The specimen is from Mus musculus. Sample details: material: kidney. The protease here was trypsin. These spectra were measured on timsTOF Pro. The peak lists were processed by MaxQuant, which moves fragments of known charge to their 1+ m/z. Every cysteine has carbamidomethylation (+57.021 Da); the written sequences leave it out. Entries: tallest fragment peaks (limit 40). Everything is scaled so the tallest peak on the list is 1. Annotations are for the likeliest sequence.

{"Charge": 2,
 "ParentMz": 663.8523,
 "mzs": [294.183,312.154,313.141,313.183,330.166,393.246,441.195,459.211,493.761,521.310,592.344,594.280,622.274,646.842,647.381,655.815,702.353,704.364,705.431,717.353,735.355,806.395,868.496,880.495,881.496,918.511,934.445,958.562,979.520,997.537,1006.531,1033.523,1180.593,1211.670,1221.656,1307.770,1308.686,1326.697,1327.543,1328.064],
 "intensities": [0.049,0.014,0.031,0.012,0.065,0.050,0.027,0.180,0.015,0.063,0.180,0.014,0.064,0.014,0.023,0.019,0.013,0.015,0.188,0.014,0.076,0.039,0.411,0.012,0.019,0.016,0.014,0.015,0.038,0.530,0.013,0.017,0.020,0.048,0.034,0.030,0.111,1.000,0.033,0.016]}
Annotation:
- y(2), 294.183
- y(4), 521.310
- y(5), 592.344
- y(6), 705.431
- y(7), 868.496
- y(8), 997.537
- y(9), 1211.670
- b(2), 330.166
- b(3), 459.211
- b(4), 622.274
- b(5), 735.355
- b(6), 806.395
- b(7), 934.445
- b(8), 1033.523
- b(9), 1180.593
- y(8)-H2O, 979.520
- b(2)-H2O, 312.154
- b(2)-NH3, 313.141
- b(3)-H2O, 441.195
- b(5)-H2O, 717.353
- a(4), 594.280
- p, 1326.697
Proposed sequence: DK[hydroxyisobutyryl]EYLAQVFK 0.90
Modified residues: hydroxyisobutyrylation on K2
Monoisotopic mass: 1325.6867 Da
Explained intensity: 87%
Bonds covered: 9 of 9
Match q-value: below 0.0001
Species: Mus musculus
Precursor neutral mass: 1325.690 Da
Order taken from the database: none